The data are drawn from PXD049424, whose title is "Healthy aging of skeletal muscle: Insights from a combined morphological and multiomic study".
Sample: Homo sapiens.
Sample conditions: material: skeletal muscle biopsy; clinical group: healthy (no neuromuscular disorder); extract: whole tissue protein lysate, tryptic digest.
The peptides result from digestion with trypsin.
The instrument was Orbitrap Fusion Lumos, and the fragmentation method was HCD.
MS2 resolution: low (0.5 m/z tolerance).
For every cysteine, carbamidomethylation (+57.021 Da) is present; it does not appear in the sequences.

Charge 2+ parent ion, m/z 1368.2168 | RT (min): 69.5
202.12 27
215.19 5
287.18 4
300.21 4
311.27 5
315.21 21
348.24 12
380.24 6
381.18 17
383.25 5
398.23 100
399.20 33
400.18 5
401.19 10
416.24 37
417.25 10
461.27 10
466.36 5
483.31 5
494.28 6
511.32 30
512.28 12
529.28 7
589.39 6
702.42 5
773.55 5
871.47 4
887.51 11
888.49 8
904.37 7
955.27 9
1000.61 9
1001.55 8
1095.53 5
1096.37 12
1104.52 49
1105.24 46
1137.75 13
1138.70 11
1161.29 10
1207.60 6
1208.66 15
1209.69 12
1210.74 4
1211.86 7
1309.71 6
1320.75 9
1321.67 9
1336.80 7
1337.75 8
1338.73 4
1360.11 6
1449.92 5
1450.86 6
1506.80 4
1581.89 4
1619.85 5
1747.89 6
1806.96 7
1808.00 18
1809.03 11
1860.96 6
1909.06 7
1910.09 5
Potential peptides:
1) SNITIPSDTPEMLQAHINALQISNK (0.90)
Calculated monoisotopic mass: 2734.3960 Da
Share of listed intensity explained: 59%
Cleavages seen: 16 of 24
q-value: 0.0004
Protein's organism: Homo sapiens
Precursor neutral mass: 2734.419 Da
Peak identities:
398.23 b4-H2O
1104.52 y20(2+)
416.24 b4
399.20 b4-H2O 13C
511.32 b5-H2O
202.12 b2
315.21 b3
1208.66 y11
1137.75 y10
1209.69 y11 13C
348.24 y3
1138.70 y10 13C
887.51 y8
417.25 b4 13C
461.27 y4
1000.61 y9
529.28 b5
1336.80 y12
1806.96 y16
589.39 y5
1450.86 y13 13C
1449.92 y13
702.42 y6
773.55 y7
1581.89 b15-NH3
287.18 a3